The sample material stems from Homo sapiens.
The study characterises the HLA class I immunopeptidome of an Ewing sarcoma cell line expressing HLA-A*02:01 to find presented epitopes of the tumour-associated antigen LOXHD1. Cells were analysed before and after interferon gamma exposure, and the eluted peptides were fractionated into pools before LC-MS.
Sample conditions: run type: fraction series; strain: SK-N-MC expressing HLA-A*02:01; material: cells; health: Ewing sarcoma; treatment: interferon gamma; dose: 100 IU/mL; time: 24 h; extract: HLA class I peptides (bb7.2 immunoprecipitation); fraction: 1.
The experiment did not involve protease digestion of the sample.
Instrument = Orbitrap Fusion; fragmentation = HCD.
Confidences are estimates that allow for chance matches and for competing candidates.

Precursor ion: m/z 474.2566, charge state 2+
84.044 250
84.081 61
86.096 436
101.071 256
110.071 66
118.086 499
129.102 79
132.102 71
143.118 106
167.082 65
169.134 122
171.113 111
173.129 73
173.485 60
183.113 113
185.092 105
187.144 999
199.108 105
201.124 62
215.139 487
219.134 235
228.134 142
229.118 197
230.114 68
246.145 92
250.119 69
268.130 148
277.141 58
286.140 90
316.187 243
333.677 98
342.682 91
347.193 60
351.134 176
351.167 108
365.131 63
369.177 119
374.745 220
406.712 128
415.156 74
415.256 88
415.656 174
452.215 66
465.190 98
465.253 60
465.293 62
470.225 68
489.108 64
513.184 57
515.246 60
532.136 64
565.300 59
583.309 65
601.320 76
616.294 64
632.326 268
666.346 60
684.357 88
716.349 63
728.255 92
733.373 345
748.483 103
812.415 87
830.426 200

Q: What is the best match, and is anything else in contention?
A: TITPSTTQV
Confidence: almost certain, 99%
Could also be: none

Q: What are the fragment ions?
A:
m/z 118.09: y1
m/z 246.15: y2
m/z 347.19: y3
m/z 632.33: y6
m/z 733.37: y7
m/z 215.14: b2
m/z 316.19: b3
m/z 601.32: b6
m/z 830.43: b8
m/z 228.13: y2-H2O
m/z 229.12: y2-NH3
m/z 716.35: y7-NH3
m/z 583.31: b6-H2O
m/z 684.36: b7-H2O
m/z 812.42: b8-H2O
m/z 187.14: a2
m/z 465.25: prec-H2O^2
m/z 167.08: int(PS-H2O)
m/z 171.11: int(TP-CO)
m/z 185.09: int(PS)
m/z 199.11: int(TP)
m/z 230.11: int(TQ)
m/z 268.13: int(TPS-H2O)
m/z 286.14: int(TPS)
m/z 515.25: int(PSTTQ)
m/z 84.04: Q-NH3 immonium
m/z 86.10: L/I immonium
m/z 101.07: Q immonium